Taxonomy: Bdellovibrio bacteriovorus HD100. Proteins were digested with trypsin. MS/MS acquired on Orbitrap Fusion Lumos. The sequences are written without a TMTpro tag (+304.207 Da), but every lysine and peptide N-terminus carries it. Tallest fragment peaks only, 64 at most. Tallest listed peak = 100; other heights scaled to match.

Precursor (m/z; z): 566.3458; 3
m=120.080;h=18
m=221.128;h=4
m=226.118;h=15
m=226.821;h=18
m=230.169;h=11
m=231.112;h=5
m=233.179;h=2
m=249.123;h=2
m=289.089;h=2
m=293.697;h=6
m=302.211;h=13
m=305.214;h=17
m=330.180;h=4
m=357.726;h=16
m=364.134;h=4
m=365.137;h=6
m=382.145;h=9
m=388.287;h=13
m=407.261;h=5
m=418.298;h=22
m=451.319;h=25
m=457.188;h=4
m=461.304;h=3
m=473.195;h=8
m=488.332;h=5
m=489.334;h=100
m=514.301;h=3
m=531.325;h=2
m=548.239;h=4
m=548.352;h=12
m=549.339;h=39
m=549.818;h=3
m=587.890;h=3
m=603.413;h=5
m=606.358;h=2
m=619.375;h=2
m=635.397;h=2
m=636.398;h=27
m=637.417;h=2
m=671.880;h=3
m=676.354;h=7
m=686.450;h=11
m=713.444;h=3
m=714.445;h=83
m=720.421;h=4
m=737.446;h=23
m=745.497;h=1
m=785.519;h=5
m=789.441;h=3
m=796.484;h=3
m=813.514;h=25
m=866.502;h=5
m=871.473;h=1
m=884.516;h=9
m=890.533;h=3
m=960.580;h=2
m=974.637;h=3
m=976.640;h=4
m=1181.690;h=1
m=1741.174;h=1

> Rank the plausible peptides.
  LAPQVFTANK, probability 0.99

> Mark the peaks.
y1 451.319, y3 636.398, y4 737.446, y5 884.516, b1 418.298, b2 489.334, b4 714.445, b5 813.514, b6 960.580, y3-NH3 619.375, y4-NH3 720.421, y5-H2O 866.502, b5-NH3 796.484, a4 686.450, a5 785.519, internal FT-CO 221.128, internal PQ 226.118, internal FT-H2O 231.112, internal FT 249.123, imm(F) 120.080, tag ion 305.214

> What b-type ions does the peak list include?
b1, b2, b4, b5 and b6.

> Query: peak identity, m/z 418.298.
m/z 418.298 represents b1, namely the first residue (L), charge 1+.

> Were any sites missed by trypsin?
It has none.

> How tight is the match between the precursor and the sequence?
The deviation from the calculated m/z of 566.3462 is -0.8 ppm.